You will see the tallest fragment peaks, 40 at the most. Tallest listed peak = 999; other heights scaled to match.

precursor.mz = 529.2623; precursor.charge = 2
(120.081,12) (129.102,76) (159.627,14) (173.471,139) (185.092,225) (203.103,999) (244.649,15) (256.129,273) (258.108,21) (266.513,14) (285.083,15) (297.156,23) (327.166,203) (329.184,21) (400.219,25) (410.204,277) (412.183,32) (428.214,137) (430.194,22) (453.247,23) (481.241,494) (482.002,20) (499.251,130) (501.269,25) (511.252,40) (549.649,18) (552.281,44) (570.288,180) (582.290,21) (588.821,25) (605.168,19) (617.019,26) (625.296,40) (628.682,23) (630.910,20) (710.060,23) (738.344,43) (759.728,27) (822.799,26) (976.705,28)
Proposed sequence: [Acetyl]-AAAATAAEGVPS
How sure: high, 99%
Modified residues: acetylation on the N-terminus; Elemental formula: C44H72N12O18; Calculated mass: 1056.5088 Da; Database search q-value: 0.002; Neutral mass: 1056.510 Da; Order not fixed by the main ion series: A1-A2, E8-V10, P11-S12
Labelled peaks: 185.092 -> b2+ | 203.103 -> y2+ | 256.129 -> b3+ | 258.108 -> internal-AEG | 327.166 -> b4+ | 400.219 -> a5+ | 410.204 -> b5-H2O+ | 428.214 -> b5+ | 481.241 -> b6-H2O+ | 499.251 -> b6+ | 552.281 -> b7-H2O+ | 570.288 -> b7+ | 738.344 -> b9-H2O+

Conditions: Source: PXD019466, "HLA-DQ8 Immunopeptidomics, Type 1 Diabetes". The material is from Homo sapiens. Peptides presented by HLA-DQ8 were immunopurified from one EBV-transformed B lymphoblastoid cell line to identify linear, spliced and modified peptides. The design is a single sample split into HPLC fractions, with no comparison between conditions. Recorded for this sample: material: B lymphoblastoid cells (EBV-transformed), HLA-DQ8 immunopurified peptides; extract: anti-HLA-DQ immunoaffinity, acid elution. No protease digestion was performed before the peptides were measured. Instrument for these spectra: Orbitrap Fusion.